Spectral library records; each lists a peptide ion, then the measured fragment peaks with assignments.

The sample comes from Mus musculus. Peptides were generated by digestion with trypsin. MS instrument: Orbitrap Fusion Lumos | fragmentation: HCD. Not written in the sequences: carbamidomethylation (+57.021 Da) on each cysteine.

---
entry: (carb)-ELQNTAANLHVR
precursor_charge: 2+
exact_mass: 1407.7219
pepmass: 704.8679
moz: [120.1612, 145.0605, 156.0083, 173.0554, 175.1189, 178.2635, 199.6350, 199.9660, 205.0682, 227.1774, 240.2860, 242.1495, 286.1393, 303.1660, 312.1805, 411.2464, 523.4840, 553.2956, 553.7892, 619.3482, 629.2872, 638.3762, 648.7932, 696.3615, 709.4142, 741.3658, 780.4450, 881.4929, 943.9896, 978.5072, 995.5455, 1123.6044, 1168.5876]
intensity: [8, 12, 13, 63, 19, 75, 11, 10, 11, 10, 13, 30, 28, 12, 13, 32, 13, 17, 28, 17, 14, 17, 13, 16, 44, 25, 58, 46, 14, 17, 100, 28, 19]
assignment: [null, "a1", null, "b1", "y1", null, null, null, null, null, null, "LQ internal", "b2", null, null, "y3", null, "y10-H2O++", "y10-NH3++", null, "b5", "y5", null, "prec-NH3++", "y6", null, "y7", "y8", null, "y9-NH3", "y9", "y10", null]
ID confidence: strong, 90%